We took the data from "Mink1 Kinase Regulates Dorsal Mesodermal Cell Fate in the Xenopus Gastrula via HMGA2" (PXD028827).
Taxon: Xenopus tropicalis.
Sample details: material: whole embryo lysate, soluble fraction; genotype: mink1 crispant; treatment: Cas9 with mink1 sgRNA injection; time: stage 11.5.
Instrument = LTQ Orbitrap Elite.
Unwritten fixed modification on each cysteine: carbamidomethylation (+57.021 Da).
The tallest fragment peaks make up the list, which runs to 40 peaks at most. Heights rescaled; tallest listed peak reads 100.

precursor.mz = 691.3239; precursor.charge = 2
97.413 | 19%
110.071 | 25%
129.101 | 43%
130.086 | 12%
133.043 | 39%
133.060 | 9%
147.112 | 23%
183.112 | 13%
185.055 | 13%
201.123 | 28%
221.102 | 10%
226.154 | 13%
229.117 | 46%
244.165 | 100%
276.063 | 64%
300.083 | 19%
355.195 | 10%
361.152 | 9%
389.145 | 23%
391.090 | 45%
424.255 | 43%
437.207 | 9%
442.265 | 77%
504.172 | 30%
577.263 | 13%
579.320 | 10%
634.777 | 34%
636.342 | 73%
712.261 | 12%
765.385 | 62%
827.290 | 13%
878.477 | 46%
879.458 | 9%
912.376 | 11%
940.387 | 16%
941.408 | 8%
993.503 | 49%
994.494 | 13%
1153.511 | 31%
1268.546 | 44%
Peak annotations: {"147.112": "y1+", "244.165": "y2+", "442.265": "y4+", "579.320": "y5+", "636.342": "y6+", "765.385": "y7+", "878.477": "y8+", "993.503": "y9+", "1153.511": "y10+", "577.263": "y10++", "1268.546": "y11+", "634.777": "y11++", "229.117": "b2+", "389.145": "b3+", "504.172": "b4+", "940.387": "b8+", "129.101": "y1-H2O+", "130.086": "y1-NH3+", "226.154": "y2-H2O+", "424.255": "y4-H2O+", "201.123": "a2+", "361.152": "a3+", "912.376": "a8+", "276.063": "internal-DC", "391.090": "internal-DCD", "437.207": "internal-LEGH", "110.071": "immonium H", "133.043": "immonium C(cam)", "994.494": "y9+ iso1"}
Plausible peptides:
- IDCDLEGHPTPK (confidence 99%)
Modifications: only the fixed ones
Matched intensity: 88%
Observed mass: 1380.633 Da
Order taken from the database: P9-T10